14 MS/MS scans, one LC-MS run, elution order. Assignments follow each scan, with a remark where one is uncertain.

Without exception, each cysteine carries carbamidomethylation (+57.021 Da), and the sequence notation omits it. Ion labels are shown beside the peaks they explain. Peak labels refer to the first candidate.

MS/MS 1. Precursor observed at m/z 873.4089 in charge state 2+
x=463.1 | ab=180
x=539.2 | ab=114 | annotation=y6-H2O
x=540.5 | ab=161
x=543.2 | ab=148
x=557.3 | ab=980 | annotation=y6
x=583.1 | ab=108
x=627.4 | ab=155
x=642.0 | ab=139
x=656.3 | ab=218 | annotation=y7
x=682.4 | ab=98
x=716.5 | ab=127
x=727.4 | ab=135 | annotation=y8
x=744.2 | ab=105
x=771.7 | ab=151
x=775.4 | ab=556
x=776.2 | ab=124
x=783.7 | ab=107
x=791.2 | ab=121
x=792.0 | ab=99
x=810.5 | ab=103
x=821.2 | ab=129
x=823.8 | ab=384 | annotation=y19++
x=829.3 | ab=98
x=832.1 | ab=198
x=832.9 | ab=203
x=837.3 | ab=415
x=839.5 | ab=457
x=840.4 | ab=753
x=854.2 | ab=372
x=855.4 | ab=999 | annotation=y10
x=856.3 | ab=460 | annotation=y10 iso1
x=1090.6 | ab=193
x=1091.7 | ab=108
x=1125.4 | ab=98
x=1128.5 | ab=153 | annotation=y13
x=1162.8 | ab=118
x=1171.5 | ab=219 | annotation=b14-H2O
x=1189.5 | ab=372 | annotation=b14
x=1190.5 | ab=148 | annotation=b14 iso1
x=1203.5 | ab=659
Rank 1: VM(ox)GAAGDASDGAAVPANAGK
How sure: 90%
Alternatives: none close
Molecular formula: C70H116N22O28S

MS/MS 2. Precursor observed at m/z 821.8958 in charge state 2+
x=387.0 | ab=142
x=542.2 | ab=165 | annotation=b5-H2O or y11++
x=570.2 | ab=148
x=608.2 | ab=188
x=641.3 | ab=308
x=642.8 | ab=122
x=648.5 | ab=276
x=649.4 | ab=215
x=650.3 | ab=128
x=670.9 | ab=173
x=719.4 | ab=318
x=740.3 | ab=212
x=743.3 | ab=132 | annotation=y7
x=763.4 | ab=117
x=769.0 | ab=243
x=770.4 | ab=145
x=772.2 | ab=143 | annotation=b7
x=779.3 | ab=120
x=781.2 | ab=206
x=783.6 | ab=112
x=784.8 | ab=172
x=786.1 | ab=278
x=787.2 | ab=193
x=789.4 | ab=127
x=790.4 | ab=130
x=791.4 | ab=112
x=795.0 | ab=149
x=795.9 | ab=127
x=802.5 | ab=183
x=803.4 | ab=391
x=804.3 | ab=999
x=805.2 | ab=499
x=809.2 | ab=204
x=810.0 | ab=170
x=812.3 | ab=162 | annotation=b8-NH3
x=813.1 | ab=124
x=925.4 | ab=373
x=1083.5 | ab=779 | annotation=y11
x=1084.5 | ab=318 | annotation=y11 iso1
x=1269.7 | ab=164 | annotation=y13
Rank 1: NCVSVPDGAPAQVSNK
How sure: 90%
Alternatives: none close
Molecular formula: C67H111N21O25S

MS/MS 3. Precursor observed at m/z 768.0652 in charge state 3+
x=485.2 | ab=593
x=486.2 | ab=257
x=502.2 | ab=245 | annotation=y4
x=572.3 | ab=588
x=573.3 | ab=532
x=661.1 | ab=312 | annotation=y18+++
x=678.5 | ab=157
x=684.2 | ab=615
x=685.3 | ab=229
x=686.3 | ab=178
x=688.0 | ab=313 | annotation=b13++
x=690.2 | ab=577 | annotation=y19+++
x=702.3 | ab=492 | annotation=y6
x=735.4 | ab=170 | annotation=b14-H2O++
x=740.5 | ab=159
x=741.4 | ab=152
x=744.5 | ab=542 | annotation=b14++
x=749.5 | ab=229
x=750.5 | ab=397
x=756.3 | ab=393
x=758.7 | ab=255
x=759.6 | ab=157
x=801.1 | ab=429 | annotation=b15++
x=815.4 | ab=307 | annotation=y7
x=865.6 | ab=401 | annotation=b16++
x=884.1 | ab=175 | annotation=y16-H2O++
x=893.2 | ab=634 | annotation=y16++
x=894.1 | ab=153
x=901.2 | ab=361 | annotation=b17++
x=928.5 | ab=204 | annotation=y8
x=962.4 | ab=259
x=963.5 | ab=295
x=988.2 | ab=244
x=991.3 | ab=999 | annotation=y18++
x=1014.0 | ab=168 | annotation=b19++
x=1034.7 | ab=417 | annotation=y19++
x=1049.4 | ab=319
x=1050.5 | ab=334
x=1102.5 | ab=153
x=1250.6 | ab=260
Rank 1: YASPVPVHVDHTAILEAPETR
How sure: 90%
Alternatives: none close
Molecular formula: C103H160N28O32

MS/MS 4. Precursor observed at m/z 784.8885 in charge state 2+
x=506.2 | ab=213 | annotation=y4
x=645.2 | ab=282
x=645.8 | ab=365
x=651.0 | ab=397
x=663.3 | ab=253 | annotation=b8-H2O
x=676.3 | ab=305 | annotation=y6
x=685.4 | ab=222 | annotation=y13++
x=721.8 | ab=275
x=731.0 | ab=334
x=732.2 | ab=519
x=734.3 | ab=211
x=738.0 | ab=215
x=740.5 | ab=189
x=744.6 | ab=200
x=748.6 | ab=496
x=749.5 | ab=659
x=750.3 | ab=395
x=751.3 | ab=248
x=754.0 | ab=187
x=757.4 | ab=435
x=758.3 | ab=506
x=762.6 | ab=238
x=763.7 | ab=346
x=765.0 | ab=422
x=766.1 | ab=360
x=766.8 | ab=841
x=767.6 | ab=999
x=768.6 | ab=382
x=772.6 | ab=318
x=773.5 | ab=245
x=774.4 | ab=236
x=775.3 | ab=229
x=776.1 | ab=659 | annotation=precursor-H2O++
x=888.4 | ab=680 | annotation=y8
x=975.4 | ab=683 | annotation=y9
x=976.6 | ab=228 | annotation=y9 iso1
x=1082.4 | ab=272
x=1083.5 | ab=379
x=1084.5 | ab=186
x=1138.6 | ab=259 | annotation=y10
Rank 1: GAASGSYSPDGIALFR
How sure: 90%
Alternatives: none close
Molecular formula: C69H105N19O23

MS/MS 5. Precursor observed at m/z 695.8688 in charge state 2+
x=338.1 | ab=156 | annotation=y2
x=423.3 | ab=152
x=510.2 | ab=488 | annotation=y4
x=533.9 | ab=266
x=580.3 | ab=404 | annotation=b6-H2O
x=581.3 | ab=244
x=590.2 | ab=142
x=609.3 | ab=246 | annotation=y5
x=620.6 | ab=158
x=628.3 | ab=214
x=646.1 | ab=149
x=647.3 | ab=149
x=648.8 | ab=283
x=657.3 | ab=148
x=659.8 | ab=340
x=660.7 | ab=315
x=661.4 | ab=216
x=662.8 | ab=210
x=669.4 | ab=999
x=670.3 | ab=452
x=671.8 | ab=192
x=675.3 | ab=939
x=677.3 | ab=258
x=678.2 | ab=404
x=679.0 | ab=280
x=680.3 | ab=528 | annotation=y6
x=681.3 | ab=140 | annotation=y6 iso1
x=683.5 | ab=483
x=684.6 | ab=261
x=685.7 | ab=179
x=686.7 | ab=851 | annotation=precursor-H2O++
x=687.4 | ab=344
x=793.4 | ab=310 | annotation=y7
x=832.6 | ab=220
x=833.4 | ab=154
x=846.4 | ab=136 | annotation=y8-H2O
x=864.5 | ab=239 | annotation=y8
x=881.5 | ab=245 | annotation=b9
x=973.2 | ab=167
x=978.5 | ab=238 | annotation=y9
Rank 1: EGLINAIAVGDYR
How sure: 99%
Alternatives: none close
Molecular formula: C61H99N17O20

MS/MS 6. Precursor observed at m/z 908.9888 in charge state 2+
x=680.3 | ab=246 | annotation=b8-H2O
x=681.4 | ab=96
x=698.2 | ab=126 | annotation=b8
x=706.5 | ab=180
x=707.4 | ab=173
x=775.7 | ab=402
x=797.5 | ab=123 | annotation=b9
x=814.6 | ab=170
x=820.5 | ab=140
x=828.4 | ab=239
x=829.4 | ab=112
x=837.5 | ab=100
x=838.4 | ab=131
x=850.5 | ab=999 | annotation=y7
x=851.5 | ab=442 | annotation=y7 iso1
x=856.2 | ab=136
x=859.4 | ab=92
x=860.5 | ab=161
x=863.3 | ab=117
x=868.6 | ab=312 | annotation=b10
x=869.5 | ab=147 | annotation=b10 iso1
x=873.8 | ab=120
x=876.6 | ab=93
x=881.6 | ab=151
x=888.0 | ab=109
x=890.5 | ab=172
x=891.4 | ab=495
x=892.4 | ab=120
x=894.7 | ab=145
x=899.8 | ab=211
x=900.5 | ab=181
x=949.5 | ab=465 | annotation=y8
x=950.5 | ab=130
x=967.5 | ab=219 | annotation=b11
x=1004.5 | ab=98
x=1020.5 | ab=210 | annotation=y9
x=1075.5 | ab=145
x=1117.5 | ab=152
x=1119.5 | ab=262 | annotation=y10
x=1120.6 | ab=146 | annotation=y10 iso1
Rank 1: NAAIAGTVVAVPTFVACR
How sure: 90%
Alternatives: none close
Molecular formula: C80H133N23O23S

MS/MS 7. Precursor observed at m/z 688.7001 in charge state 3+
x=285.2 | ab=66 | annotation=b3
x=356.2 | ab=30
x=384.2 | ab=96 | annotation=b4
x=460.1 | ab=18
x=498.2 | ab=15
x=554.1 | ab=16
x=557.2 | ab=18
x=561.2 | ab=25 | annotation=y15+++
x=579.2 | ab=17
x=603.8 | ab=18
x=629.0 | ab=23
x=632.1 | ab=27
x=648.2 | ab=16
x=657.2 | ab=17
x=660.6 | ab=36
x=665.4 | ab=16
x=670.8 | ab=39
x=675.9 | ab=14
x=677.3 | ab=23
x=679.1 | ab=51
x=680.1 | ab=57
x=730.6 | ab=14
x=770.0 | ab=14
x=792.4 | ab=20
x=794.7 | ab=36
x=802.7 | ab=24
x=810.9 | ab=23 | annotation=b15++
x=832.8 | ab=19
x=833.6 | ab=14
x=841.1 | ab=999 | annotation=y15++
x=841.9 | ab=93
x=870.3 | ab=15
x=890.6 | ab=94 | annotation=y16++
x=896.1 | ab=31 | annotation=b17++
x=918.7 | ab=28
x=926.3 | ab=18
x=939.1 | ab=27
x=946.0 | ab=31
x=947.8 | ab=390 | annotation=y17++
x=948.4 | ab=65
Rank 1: AVNVPIFHVNGDDLEAVVR
How sure: 90%
Alternatives: none close
Molecular formula: C92H146N26O28

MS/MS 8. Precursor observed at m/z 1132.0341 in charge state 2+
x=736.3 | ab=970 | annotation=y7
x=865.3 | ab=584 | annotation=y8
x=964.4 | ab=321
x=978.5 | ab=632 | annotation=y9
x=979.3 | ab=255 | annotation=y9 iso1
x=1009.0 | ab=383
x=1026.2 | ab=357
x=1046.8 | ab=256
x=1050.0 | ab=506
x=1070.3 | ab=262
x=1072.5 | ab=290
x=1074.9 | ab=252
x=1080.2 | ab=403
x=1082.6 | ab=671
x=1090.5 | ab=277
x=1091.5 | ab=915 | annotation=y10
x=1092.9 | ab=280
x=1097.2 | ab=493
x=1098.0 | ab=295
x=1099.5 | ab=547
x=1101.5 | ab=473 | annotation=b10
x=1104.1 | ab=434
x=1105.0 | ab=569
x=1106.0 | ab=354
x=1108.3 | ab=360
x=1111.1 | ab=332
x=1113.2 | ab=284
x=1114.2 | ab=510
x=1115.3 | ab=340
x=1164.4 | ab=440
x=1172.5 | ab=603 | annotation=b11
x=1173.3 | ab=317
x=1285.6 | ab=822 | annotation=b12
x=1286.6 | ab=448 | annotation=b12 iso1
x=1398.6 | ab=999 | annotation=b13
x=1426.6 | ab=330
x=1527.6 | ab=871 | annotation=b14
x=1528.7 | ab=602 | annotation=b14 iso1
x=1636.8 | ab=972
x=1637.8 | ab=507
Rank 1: SEKEVQEAEAAILEPAYADEA
How sure: 90%
Alternatives: none close
Molecular formula: C97H151N23O39

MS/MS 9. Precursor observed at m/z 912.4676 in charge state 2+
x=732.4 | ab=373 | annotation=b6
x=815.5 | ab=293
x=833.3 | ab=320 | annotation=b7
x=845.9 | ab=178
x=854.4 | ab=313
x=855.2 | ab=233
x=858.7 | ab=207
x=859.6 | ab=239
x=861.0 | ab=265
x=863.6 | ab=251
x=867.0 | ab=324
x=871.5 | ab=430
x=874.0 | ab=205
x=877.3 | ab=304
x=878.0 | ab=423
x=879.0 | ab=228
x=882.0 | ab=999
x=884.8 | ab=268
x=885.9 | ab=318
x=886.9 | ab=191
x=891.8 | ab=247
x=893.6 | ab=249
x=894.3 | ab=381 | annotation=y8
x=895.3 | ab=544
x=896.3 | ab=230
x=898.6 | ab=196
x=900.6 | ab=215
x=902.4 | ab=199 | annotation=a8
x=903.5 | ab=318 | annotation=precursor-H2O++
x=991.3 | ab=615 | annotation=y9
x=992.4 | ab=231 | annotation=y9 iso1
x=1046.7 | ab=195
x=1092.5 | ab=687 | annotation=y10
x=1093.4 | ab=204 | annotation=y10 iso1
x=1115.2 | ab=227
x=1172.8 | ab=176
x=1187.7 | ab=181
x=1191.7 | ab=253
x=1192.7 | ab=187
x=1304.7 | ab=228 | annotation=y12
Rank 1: LCFVLVTPDFEAPTSK
How sure: 90%
Alternatives: none close
Molecular formula: C84H130N18O25S

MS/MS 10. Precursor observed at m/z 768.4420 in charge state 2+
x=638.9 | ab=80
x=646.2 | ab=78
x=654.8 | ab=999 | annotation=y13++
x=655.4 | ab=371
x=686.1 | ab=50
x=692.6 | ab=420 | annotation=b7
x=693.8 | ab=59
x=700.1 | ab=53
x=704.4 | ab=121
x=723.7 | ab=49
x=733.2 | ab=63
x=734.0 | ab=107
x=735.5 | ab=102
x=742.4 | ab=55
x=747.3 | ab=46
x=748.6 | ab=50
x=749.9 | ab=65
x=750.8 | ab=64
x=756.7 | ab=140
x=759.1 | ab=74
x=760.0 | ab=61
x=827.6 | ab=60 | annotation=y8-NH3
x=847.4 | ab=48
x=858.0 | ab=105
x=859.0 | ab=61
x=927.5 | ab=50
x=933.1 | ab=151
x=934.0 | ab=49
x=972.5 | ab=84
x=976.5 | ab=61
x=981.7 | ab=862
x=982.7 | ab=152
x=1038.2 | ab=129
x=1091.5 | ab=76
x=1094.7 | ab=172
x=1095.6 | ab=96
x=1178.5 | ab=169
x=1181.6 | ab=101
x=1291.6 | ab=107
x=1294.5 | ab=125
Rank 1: IDIVGPPEVTGGILR
How sure: 55%
Alternatives: another sequence or form, 45%

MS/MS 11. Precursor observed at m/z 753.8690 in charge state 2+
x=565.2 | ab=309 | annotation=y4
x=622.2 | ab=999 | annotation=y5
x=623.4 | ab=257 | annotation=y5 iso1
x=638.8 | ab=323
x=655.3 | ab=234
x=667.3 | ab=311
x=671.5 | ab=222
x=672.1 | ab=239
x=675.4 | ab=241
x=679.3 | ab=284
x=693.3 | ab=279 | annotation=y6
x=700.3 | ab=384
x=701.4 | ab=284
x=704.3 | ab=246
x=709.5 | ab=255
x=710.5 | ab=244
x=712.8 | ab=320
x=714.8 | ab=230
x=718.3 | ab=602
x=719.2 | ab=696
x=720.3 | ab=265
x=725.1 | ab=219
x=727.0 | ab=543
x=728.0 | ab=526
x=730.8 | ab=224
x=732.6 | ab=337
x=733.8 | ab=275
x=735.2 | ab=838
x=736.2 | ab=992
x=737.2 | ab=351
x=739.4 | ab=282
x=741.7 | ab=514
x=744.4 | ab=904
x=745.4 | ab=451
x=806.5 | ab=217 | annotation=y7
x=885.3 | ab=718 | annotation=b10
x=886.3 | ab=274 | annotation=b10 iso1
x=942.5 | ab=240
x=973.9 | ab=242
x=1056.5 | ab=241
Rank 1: DAAATAEALAGGWFR
How sure: 90%
Alternatives: none close
Molecular formula: C67H99N19O21

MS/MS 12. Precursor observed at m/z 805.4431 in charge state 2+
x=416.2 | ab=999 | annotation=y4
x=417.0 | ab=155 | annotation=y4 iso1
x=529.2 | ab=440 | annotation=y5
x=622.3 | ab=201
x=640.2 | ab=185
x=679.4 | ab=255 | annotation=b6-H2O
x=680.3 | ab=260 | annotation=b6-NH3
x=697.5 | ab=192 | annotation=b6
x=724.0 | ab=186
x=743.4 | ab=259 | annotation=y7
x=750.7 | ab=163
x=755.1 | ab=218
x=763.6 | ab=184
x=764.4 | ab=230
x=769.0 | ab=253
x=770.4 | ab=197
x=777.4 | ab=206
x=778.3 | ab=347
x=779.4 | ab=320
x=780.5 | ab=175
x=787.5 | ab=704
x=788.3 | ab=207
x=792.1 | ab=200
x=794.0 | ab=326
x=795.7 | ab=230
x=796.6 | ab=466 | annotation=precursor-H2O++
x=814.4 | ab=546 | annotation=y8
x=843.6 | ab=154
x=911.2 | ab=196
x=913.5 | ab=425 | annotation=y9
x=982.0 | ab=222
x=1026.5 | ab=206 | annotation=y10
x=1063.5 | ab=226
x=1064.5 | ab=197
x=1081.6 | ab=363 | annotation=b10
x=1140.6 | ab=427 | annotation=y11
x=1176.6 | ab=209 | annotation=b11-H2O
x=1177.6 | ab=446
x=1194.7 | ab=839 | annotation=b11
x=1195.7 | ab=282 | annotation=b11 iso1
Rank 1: ENLLNLVADVLPDGK
How sure: 99%
Alternatives: none close
Molecular formula: C71H120N18O24

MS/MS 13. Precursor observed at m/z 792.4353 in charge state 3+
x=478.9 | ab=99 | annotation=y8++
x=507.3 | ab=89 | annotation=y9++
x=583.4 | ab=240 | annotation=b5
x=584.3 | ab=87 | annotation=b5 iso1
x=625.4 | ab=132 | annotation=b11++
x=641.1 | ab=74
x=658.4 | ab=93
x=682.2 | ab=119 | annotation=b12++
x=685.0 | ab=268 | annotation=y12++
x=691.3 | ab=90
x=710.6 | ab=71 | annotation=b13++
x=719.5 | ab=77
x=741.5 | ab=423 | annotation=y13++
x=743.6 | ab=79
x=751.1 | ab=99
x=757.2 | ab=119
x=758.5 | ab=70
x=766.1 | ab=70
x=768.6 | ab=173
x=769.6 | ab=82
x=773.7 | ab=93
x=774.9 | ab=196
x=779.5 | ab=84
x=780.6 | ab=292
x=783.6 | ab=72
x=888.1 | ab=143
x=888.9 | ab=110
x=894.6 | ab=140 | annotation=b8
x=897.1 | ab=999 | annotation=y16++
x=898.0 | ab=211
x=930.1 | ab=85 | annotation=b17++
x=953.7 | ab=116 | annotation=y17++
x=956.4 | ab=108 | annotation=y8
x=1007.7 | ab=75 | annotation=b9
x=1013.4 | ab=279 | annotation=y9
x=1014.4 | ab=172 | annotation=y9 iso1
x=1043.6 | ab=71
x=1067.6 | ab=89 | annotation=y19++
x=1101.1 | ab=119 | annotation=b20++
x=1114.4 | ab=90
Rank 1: LQDLLPTIINQLGPDNLDNLR
How sure: 90%
Alternatives: none close
Molecular formula: C104H175N29O34

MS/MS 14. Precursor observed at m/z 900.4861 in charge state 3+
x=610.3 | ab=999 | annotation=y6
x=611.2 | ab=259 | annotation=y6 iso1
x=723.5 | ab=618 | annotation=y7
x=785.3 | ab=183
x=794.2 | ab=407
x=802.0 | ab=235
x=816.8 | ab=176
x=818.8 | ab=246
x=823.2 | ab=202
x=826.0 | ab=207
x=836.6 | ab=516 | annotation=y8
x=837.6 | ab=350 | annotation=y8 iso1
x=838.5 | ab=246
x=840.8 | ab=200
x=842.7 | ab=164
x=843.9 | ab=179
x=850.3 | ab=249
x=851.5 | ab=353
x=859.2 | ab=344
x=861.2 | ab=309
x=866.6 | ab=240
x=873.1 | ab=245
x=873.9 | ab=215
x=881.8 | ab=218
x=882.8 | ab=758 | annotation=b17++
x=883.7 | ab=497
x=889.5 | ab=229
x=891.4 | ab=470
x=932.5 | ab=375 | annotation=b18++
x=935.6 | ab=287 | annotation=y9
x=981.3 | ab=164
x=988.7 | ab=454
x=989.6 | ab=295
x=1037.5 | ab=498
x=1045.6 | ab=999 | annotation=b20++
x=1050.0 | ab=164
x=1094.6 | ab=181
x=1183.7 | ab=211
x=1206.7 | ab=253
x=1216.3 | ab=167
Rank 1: GFLGQSQLESALTGM(ox)DLVIIPAGIPR
How sure: 60%
Alternatives: another sequence or form, 40%

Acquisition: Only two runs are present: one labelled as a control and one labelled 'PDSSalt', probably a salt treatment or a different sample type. enzyme=trypsin. Ion dissociation was performed by CID. Fragment m/z values are accurate only to about 0.5.